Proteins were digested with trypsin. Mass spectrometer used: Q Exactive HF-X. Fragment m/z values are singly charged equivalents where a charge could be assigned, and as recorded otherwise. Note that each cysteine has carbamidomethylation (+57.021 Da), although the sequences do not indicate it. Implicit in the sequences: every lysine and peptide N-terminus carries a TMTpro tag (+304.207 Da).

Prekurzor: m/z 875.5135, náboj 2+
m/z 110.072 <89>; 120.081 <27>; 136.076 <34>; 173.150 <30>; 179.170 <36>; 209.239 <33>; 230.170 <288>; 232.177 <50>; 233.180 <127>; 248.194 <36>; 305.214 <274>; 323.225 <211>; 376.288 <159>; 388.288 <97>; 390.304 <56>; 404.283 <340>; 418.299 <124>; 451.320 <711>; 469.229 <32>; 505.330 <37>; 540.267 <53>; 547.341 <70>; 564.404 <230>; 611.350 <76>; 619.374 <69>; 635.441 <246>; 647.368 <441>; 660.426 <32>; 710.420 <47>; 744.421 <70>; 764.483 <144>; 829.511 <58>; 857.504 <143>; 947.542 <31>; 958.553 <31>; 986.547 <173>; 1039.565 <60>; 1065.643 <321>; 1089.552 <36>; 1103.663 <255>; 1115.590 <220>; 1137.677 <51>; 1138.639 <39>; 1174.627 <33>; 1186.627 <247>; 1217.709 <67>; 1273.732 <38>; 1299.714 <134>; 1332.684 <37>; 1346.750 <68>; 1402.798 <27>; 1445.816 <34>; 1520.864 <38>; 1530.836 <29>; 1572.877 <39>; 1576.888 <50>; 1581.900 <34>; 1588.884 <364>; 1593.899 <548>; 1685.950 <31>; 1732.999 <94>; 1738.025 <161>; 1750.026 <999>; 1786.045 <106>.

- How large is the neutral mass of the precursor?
  The value is 1749.012 Da, the product of (m/z − 1.00728) and 2.

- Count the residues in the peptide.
  Its length is 10 residues.

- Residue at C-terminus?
  It is lysine (K).

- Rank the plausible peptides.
  1. VENPLEEAIK, probability 0.99

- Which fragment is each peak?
  305.214: cleaved tag, 376.288: a1+, 404.283: b1+, 451.320: y1+, 469.229: int(PLEE), 505.330: a2+, 540.267: int(PLEEA), 564.404: y2+, 619.374: a3+, 635.441: y3+, 647.368: b3+, 744.421: b4+, 764.483: y4+, 829.511: a5+, 857.504: b5+, 958.553: a6+, 986.547: b6+, 1103.663: y7+, 1115.590: b7+, 1186.627: b8+, 1217.709: y8+, 1299.714: b9+, 1346.750: y9+, 1750.026: precursor+

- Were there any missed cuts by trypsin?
  Missed sites: 0.

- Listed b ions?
  b1, b3, b4, b5, b6, b7, b8 and b9.

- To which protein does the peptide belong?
  N-alpha-acetyltransferase 16, NatA auxiliary subunit (NAA16, A0A9F2R8W4), residues 616 to 625.

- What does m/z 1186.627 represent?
  Ion: b8+. m/z: 1186.627. Corresponds to the first 8 residues (VENPLEEA), charge 1+.